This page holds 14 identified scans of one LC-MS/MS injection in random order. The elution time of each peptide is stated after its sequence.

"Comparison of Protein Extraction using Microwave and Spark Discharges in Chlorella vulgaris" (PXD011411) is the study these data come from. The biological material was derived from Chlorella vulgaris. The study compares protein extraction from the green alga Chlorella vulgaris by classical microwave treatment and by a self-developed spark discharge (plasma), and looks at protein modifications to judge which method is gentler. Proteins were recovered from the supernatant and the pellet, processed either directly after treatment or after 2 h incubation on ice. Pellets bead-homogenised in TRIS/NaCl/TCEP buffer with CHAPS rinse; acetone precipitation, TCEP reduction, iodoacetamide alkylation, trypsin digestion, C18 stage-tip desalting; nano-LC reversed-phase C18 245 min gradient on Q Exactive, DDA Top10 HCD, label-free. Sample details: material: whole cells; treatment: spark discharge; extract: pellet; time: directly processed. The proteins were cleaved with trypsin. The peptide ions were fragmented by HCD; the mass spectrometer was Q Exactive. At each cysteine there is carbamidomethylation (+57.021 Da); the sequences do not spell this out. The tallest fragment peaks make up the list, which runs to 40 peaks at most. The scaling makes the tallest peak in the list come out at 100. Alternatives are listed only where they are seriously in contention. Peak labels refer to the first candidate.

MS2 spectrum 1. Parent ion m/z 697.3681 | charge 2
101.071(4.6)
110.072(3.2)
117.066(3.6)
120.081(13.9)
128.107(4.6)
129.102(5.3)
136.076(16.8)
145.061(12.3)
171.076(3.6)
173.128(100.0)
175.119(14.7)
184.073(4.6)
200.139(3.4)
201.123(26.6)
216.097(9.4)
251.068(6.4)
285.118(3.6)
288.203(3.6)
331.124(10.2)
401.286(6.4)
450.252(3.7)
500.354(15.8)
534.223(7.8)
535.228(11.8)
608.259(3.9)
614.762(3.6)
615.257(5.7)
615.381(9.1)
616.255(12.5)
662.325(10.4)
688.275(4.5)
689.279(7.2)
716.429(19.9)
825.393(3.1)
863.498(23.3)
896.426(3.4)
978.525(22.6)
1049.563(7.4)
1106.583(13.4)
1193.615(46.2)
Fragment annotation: internal SG-CO 117.066 | imm. F 120.081 | internal SG 145.061 | a2 173.128 | y1 175.119 | b2 201.123 | internal SGA 216.097 | y2 288.203 | internal SGAD 331.124 | y3 401.286 | y4 500.354 | y5 615.381 | y6 716.429 | y7 863.498 | y8 978.525 | y9 1049.563 | y10 1106.583 | y11 1193.615
Best match: SISGADFTDVLIR, firm
tR = 111.9 min

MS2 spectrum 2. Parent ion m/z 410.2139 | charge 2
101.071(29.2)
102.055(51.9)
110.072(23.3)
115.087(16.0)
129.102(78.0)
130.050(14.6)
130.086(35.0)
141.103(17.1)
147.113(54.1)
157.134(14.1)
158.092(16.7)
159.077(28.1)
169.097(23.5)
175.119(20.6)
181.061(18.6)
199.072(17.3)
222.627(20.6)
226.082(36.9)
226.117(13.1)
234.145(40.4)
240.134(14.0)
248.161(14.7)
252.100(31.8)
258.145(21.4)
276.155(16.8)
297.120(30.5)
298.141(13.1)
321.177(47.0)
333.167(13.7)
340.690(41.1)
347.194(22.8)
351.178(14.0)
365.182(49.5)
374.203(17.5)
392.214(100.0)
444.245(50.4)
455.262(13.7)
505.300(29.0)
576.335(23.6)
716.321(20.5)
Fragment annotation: a1 102.055 | y1-H2O 129.102 | y1-NH3 130.086 | y1 147.113 | internal AS 159.077 | b2-H2O 226.082 | y2 234.145 | b3-H2O 297.120 | y3 321.177 | y4-H2O 374.203 | y4 392.214 | y5 505.300 | y6 576.335
Best match: ENAIASSK, firm
tR = 7.8 min

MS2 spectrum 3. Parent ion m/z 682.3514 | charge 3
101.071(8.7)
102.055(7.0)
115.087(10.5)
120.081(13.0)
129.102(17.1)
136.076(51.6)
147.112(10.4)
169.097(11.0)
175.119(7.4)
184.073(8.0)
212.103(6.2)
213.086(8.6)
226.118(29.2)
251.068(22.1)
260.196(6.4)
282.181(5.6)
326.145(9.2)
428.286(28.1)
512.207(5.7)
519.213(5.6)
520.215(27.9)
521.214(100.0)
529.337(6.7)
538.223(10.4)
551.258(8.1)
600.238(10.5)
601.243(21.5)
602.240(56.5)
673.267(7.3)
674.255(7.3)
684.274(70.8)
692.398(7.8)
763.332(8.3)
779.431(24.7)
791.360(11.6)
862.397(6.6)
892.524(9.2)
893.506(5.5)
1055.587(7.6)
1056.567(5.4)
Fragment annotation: a2 101.071 | y1-H2O 129.102 | imm. Y 136.076 | y1 147.112 | b3 226.118 | y2 260.196 | internal PAL 282.181 | internal PNN 326.145 | y4 428.286 | y5 529.337 | internal PNNPD 538.223 | internal PQPNN 551.258 | y6 692.398 | y7 779.431 | y8 892.524 | y9 1055.587
Best match: GAPQPNNPDVYLSYTPALK, firm
tR = 97.4 min

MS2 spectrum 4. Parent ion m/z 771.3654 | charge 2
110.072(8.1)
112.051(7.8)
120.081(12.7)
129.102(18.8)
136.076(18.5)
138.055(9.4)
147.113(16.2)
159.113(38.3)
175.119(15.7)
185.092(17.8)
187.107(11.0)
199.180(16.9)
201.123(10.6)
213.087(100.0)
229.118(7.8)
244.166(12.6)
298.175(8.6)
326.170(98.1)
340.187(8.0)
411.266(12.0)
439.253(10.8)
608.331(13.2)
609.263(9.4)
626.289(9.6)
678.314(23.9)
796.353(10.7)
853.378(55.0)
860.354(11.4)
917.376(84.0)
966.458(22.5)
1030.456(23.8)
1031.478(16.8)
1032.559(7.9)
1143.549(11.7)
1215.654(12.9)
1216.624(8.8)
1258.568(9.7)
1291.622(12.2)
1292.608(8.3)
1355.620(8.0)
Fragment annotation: imm. Y 136.076 | a2 159.113 | y1 175.119 | b2 187.107 | internal PDL 326.170 | internal PDLI 439.253 | y5-NH3 609.263 | y5 626.289 | y12 2+ 678.314 | y7-CH4SO 796.353 | y8-CH4SO 853.378 | y7 860.354 | y8 917.376 | y9-CH4SO 966.458 | y9 1030.456 | y10 1143.549 | y11 1258.568 | y12-CH4SO 1291.622 | y12 1355.620
Best match: SVPDLIGSM[Oxidation]YNSSR, firm
tR = 75.6 min

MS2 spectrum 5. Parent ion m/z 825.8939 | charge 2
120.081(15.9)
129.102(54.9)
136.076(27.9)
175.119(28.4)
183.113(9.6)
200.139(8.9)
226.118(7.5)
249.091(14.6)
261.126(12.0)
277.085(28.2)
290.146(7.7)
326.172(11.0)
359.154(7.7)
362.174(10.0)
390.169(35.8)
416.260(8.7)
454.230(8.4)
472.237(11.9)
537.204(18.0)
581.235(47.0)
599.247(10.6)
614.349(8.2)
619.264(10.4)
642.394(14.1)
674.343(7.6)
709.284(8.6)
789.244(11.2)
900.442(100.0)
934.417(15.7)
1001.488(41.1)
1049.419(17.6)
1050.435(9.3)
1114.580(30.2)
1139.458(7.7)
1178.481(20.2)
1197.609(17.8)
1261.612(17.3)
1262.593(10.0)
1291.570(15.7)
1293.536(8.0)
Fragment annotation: y1 175.119 | a2 249.091 | internal IM[Oxidation] 261.126 | b2 277.085 | b3-CH4SO 326.172 | a3 362.174 | b3 390.169 | y4 416.260 | b4 537.204 | y6 674.343 | y8 900.442 | y9 1001.488 | y10 1114.580 | y11-CH4SO 1197.609 | y11 1261.612
Best match: M[Oxidation]EIM[Oxidation]LTPEEEAAVR, good
tR = 72.1 min

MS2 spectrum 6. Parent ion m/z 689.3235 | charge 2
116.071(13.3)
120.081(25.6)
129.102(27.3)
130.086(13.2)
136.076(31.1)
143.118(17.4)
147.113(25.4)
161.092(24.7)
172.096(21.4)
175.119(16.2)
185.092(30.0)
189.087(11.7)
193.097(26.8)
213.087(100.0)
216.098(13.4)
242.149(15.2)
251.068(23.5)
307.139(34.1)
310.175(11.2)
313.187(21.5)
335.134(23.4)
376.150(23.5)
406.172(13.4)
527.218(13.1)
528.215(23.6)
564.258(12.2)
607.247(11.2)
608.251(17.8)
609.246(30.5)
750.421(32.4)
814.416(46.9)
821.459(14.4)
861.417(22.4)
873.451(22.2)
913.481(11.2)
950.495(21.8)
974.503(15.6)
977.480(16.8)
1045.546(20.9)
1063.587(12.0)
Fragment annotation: imm. F 120.081 | y1-H2O 129.102 | y1-NH3 130.086 | imm. Y 136.076 | y1 147.113 | a2 161.092 | b2 189.087 | y2 310.175 | internal PDY 376.150 | y6-CH4SO 750.421 | y6 814.416 | y7-CH4SO 913.481 | y7 977.480
Best match: TSPDYPFLM[Oxidation]YK, firm
tR = 88.5 min

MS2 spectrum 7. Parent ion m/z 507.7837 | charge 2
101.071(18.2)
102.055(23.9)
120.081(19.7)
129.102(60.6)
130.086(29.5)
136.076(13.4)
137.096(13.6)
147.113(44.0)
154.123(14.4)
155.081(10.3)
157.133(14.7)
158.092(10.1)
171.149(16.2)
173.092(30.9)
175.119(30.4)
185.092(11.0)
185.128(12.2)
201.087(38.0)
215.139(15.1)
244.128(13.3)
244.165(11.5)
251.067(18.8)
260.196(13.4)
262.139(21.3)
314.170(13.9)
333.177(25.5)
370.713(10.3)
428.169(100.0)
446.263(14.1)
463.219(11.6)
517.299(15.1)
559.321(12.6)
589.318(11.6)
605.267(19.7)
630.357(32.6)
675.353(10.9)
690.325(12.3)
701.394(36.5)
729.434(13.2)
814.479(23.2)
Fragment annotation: imm. E 102.055 | y1-NH3 158.092 | a2 173.092 | y1 175.119 | b2 201.087 | b3 314.170 | y5 559.321 | y6 630.357 | y7 701.394 | y8 814.479
Best match: AELAAELAAR, firm
tR = 56.4 min

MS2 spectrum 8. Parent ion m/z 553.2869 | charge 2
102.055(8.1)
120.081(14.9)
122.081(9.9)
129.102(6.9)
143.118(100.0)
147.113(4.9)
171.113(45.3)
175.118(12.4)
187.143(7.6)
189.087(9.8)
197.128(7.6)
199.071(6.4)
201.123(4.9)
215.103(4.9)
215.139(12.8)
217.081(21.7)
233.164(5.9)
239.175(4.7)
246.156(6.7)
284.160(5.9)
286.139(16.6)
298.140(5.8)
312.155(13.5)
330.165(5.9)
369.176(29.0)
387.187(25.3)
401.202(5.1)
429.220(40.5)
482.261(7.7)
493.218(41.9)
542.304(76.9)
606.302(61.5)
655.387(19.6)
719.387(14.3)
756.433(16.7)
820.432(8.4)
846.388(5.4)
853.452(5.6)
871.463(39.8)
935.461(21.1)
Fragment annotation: a2 143.118 | b2 171.113 | y1 175.118 | internal TI-CO 187.143 | internal DT-CO 189.087 | internal TI-H2O 197.128 | internal DT-H2O 199.071 | internal VD 215.103 | internal TI 215.139 | internal DT 217.081 | b3 286.139 | internal DTI-H2O 312.155 | internal DTI 330.165 | b4-H2O 369.176 | b4 387.187 | y4-CH4SO 429.220 | b5-H2O 482.261 | y4 493.218 | y5-CH4SO 542.304 | y5 606.302 | y6-CH4SO 655.387 | y6 719.387 | y7-CH4SO 756.433 | y7 820.432 | y8-CH4SO 871.463 | y8 935.461
Best match: AVDTIIGNM[Oxidation]R, firm
tR = 46.7 min

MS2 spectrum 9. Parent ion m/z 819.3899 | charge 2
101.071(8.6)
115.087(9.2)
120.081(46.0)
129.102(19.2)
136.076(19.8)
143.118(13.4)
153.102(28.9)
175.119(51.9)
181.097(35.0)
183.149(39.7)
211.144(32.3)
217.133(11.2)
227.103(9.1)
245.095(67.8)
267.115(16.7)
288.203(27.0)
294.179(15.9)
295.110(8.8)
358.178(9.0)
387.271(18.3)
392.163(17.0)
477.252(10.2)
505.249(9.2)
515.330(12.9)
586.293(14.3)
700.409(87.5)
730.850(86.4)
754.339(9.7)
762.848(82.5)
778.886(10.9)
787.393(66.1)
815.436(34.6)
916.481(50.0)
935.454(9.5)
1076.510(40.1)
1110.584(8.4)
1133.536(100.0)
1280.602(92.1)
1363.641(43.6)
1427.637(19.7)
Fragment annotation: imm. Q 101.071 | imm. F 120.081 | y1 175.119 | a2 183.149 | b2 211.144 | internal PM[Oxidation] 245.095 | internal M[Oxidation]F-CO 267.115 | y2 288.203 | b3-CH4SO 294.179 | internal M[Oxidation]F 295.110 | b3 358.178 | y3 387.271 | internal PM[Oxidation]F 392.163 | a4 477.252 | b4 505.249 | y4 515.330 | y6 700.409 | y13-CH4SO 2+ 730.850 | y13-NH3 2+ 754.339 | y13 2+ 762.848 | parent-CH4SO 2+ 787.393 | y7 815.436 | y8 916.481 | y9 1076.510 | y10 1133.536 | y11 1280.602 | y12-CH4SO 1363.641 | y12 1427.637
Best match: LPM[Oxidation]FGCTDGQQVLR, firm
tR = 80.4 min

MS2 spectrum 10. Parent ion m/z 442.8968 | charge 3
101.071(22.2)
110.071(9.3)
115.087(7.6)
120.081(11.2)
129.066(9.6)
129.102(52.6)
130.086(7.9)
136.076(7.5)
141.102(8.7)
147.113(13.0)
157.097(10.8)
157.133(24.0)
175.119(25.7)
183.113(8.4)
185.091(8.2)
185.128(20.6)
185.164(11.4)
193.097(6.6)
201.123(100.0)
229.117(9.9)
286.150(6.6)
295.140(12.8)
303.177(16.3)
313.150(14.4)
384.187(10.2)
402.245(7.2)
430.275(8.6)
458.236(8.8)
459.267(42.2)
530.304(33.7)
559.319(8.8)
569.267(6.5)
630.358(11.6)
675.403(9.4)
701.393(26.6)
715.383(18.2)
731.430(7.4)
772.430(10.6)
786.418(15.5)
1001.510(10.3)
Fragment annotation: imm. Q 101.071 | internal AG 129.066 | internal GV-CO 129.102 | internal GV 157.097 | y1 175.119 | internal PS 185.091 | a2 201.123 | b2 229.117 | y2-NH3 286.150 | internal PSQ-H2O 295.140 | y2 303.177 | internal PSQ 313.150 | internal PSQA 384.187 | y3 402.245 | y4 459.267 | y5 530.304 | internal PSQAGQ 569.267 | y7 715.383 | y8 786.418 | y10 1001.510
Best match: DLPSQAGQAGVQR, firm
tR = 39.9 min

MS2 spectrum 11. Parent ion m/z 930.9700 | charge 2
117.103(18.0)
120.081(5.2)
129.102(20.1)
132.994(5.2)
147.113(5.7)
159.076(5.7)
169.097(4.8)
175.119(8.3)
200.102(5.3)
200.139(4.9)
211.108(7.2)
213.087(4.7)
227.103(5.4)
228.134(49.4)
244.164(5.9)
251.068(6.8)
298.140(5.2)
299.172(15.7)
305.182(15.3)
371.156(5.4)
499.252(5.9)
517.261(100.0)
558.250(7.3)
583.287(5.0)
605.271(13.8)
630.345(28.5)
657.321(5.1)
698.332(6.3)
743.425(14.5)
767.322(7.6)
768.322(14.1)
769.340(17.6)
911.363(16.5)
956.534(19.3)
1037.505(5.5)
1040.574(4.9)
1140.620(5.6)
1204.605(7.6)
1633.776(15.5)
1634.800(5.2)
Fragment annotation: y1-H2O 129.102 | y1 147.113 | internal AS 159.076 | internal QA 200.102 | a2 200.139 | b2-NH3 211.108 | internal PD 213.087 | b2 228.134 | b3 299.172 | y3 305.182 | internal PDSA 371.156 | y5-H2O 499.252 | y5 517.261 | b6 558.250 | y6 630.345 | b7 657.321 | y7 743.425 | y10 956.534 | y12-CH4SO 1140.620
Best match: VQASGDVTM[Oxidation]GGVLLPDSAK, firm
tR = 76.0 min

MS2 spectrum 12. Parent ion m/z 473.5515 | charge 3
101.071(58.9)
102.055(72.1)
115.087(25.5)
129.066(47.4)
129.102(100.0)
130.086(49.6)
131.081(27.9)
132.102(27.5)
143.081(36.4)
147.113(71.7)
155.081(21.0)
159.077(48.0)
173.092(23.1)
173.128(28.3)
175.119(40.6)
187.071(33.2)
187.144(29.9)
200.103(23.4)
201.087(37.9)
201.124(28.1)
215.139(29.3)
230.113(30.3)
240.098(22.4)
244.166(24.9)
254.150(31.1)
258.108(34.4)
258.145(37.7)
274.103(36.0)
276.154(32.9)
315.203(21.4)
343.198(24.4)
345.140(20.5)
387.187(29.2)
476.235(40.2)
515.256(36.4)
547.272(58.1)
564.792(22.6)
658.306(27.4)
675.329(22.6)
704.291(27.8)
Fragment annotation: imm. Q 101.071 | imm. E 102.055 | y1-H2O 129.102 | y1-NH3 130.086 | a2 131.081 | y1 147.113 | b2 159.077 | internal AAG 200.103 | internal DAA 258.108 | y2-H2O 258.145 | b3 274.103 | y2 276.154 | b4 345.140 | y3-H2O 387.187 | y4 476.235 | y5 547.272 | y6-NH3 658.306 | y6 675.329
Best match: ASDAAAGAEQAAEEK, firm
tR = 28.5 min

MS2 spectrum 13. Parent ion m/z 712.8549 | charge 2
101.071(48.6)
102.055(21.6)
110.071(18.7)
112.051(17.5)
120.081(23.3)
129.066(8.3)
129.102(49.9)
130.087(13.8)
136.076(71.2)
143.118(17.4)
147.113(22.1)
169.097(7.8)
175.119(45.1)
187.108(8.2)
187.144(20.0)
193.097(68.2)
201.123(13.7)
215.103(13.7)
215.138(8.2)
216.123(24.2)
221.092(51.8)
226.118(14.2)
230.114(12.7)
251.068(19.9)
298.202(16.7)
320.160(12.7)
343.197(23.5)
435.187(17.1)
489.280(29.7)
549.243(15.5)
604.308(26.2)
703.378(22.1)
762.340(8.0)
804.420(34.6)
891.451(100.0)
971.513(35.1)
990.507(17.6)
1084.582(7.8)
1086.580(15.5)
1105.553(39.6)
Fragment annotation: imm. Y 136.076 | internal VS-H2O 169.097 | y1 175.119 | internal VS 187.108 | a2 193.097 | internal TV 201.123 | internal VD 215.103 | b2 221.092 | b3 320.160 | b4 435.187 | y5 489.280 | y6 604.308 | y7 703.378 | y8 804.420 | y9 891.451 | y11 1105.553
Best match: GYVDVSTVDAATAR, firm
tR = 70.1 min

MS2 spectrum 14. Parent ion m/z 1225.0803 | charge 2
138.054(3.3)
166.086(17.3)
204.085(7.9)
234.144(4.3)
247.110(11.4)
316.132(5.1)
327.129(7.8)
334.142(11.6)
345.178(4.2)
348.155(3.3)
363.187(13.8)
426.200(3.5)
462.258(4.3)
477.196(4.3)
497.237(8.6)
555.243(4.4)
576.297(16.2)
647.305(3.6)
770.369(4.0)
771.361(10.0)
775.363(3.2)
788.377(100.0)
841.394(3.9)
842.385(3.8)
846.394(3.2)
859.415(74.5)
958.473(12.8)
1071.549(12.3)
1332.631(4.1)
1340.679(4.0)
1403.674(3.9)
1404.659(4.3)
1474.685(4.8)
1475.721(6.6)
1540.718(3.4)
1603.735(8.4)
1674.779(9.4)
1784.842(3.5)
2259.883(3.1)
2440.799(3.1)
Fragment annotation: y2 234.144 | b2 247.110 | b3-H2O 316.132 | internal PDN 327.129 | b3 334.142 | y3-H2O 345.178 | internal M[Oxidation]SL 348.155 | y3 363.187 | internal PDNV 426.200 | y4 462.258 | internal PDNVE 555.243 | y5 576.297 | b6 647.305 | y7-H2O 770.369 | y7-NH3 771.361 | b7 775.363 | y7 788.377 | y8-H2O 841.394 | y8-NH3 842.385 | b8 846.394 | y8 859.415 | y9 958.473 | y10 1071.549 | y12 1332.631 | y13 1403.674 | y15 1603.735 | y16 1674.779 | y17-H2O 1784.842
Best match: VM[Oxidation]SLEAQAEAANM[Oxidation]LVAPDNVESK, firm
tR = 93.2 min